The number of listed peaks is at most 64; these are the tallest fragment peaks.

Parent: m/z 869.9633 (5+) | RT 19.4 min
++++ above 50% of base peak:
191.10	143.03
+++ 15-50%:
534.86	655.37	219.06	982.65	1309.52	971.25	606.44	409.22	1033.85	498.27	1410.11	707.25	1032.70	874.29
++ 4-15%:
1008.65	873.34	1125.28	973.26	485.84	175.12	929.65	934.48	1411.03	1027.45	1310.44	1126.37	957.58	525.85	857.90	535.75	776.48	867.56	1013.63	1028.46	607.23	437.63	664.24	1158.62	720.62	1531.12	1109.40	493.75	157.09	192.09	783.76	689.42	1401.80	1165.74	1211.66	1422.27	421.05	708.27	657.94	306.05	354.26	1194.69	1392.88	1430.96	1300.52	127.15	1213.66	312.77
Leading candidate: SMSDPDQDFDKEPDSDSTKHSTPSNSSNPSGPPS(+79.97)PNSPHR
Confidence: 0.80
Competing matches: SMSDPDQDFDKEPDSDSTKHSTPSNSSNPSGPPSPNS(+79.97)PHR (confidence 0.05)
Species: Homo sapiens; Observed mass: 4344.780 Da
Marked peaks for the first candidate: 157.09 y1-H2O; 175.12 y1; 191.10 a2; 219.06 b2; 306.05 b3; 354.26 y6++; 409.22 y3; 421.05 b4; 437.63 y7++ or y8-H3PO4++; 485.84 y9-H3PO4++; 534.86 y9++; 606.44 y12-H3PO4++; 655.37 y12++; 707.25 y6; 708.27 y6 isotope; 873.34 y8-H3PO4; 874.29 y7; 971.25 y8; 1027.45 y10-H3PO4; 1033.85 y20-NH3++ or y20-H2O++; 1211.66 y12-H3PO4; 1309.52 y12; 1310.44 y12 isotope

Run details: The biological source of the sample is Homo sapiens. Recorded for this sample: strain: HEK; material: cell lysate; extract: GFP-Trap immunoprecipitation, on-bead trypsin/LysC digest; time: 2 days after transfection. Cleaved with trypsin. The peptide ions were fragmented by HCD; the mass spectrometer was Orbitrap Fusion. Low-resolution MS/MS; allow 0.5 m/z on fragment masses.